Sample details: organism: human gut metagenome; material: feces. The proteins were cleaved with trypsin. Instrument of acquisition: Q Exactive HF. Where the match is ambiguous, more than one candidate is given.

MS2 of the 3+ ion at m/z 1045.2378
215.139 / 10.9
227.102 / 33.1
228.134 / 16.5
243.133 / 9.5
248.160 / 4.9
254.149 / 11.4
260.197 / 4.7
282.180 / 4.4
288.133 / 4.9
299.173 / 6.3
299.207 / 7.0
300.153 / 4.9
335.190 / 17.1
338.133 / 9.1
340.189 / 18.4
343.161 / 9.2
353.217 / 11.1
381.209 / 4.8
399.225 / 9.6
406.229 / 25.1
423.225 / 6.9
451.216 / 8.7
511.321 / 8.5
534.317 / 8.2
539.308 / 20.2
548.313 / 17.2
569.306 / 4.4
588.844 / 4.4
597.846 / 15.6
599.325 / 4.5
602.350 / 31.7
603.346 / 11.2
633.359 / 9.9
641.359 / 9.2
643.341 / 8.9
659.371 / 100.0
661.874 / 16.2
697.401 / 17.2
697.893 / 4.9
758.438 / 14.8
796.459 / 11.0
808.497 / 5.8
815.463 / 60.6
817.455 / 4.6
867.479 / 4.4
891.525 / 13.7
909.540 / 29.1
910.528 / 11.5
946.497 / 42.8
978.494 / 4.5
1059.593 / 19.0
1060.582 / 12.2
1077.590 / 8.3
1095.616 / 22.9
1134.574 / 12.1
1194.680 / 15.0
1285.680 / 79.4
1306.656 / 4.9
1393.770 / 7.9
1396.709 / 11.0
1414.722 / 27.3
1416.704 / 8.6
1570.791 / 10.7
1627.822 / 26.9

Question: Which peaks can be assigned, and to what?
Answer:
215.139	a2
227.102	int. EP
228.134	int. VAG
243.133	b2
248.160	y2
254.149	int. VGP
282.180	int. PLA
288.133	int. TW
299.173	int. VAGA
300.153	b3
335.190	y3
343.161	int. GGVE
353.217	int. VGPV
381.209	b4-H2O
399.225	b4
406.229	y4
539.308	b10-H2O++
548.313	b10++
569.306	int. PLATW
588.844	b11-H2O++
597.846	b11++
602.350	y6
633.359	b12++
641.359	y7-H2O
643.341	y13++
659.371	y7
661.874	b13++
697.401	b14++
758.438	y8
808.497	b8
815.463	y9
891.525	b9-H2O
909.540	b9
946.497	y10
1059.593	y11
1077.590	b10-H2O
1095.616	b10
1194.680	b11
1285.680	y13
1393.770	b14
1396.709	y14-H2O
1414.722	y14
1570.791	y16
1627.822	y17

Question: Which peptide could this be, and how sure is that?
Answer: ELGVKPLATWVAGALGGVEPEIMGVGPVASTK
Assignment confidence: almost certain

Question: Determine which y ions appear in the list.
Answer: y2, y3, y4, y6, y7, y8, y9, y10, y11, y13, y14, y16 and y17.